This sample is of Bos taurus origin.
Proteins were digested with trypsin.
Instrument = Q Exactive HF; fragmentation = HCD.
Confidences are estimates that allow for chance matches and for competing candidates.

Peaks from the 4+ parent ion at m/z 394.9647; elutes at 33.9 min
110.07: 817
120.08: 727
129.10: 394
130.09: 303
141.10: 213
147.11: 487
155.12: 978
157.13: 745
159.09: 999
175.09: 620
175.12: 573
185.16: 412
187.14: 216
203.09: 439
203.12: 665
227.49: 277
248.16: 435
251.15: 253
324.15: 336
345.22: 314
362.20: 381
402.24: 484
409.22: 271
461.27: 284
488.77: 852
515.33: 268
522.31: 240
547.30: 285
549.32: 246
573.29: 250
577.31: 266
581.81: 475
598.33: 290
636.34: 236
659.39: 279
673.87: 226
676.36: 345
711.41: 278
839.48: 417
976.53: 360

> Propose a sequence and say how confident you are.
VMALWHQLHVNTK (0.99)

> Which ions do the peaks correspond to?
110.07 (H immonium), 129.10 (y1-H2O), 130.09 (y1-NH3), 147.11 (y1), 159.09 (W immonium), 175.09 (int MA-CO), 203.09 (int MA), 203.12 (a2), 248.16 (y2), 324.15 (int WH), 362.20 (y3), 461.27 (y4), 488.77 (y8++), 573.29 (y9-NH3++), 581.81 (y9++), 598.33 (y5), 673.87 (y11++), 711.41 (y6), 839.48 (y7), 976.53 (y8)

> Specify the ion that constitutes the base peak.
Peak at m/z 159.09, assigned W immonium: the immonium ion of tryptophan.

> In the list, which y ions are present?
y1, y2, y3, y4, y5, y6, y7, y8, y9 and y11.

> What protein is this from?
Microtubule actin crosslinking factor 1 (MACF1, A0AAA9T0L5), residues 975 to 987.

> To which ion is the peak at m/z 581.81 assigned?
m/z 581.81, ion y9++, the last 9 residues (WHQLHVNTK), charge 2+.